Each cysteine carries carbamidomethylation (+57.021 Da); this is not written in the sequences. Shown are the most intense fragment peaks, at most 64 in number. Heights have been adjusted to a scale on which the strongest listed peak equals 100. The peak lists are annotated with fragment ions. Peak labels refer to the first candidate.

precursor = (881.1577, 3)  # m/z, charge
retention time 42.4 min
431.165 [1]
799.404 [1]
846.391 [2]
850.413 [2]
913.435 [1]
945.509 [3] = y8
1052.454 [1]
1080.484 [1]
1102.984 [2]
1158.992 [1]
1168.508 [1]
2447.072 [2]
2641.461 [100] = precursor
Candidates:
1) LLTGERPEPTFLITKPFQPETVK [60%]
Measured neutral mass: 2640.451 Da

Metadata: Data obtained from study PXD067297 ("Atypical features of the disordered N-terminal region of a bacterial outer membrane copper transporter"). The sample under study is from Caulobacter vibrioides NA1000. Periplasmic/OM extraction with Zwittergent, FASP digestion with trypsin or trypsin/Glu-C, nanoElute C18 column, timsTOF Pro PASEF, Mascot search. Conditions of this sample: strain: NA1000; medium: PYE. The enzyme used for digestion was trypsin. Source instrument: timsTOF Pro.